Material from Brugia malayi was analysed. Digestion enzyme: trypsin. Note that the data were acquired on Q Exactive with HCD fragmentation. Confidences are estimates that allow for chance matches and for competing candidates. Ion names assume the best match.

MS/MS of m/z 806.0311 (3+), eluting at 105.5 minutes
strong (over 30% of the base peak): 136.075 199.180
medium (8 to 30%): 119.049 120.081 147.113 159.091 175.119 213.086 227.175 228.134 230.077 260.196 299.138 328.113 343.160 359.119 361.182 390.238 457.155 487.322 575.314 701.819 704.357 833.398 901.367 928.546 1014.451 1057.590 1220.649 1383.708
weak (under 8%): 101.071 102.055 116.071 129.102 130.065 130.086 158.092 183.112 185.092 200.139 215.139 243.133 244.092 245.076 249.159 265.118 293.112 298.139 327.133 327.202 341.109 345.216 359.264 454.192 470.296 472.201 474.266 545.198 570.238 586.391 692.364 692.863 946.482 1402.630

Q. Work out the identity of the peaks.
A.
ion	m/z
y1	175.119
y3	361.182
y4	474.266
y5	575.314
y6	704.357
y7	833.398
y8	946.482
y12	1402.630
y12^2	701.819
b3	228.134
b4	343.160
b5	472.201
b8	901.367
b9	1014.451
y1-NH3	158.092
b5-H2O	454.192
a3	200.139
int GGD	230.077
int PDD	328.113
int GGDE	359.119
int PDDE	457.155
int PDDEL	570.238
imm(Q)	101.071
imm(E)	102.055
imm(W)	159.091

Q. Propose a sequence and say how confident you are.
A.
  IGGDEWDQIPDDELEETIGER (confidence 99%)
Likely interfering peptide: LLYYEDNLVQVIK [z=2] - y1 147.113, b2 227.175, y2 260.196, y3 359.264, b3 390.238, y4 487.322, y5 586.391, y8 928.546, y9 1057.590, y10 1220.649, y11 1383.708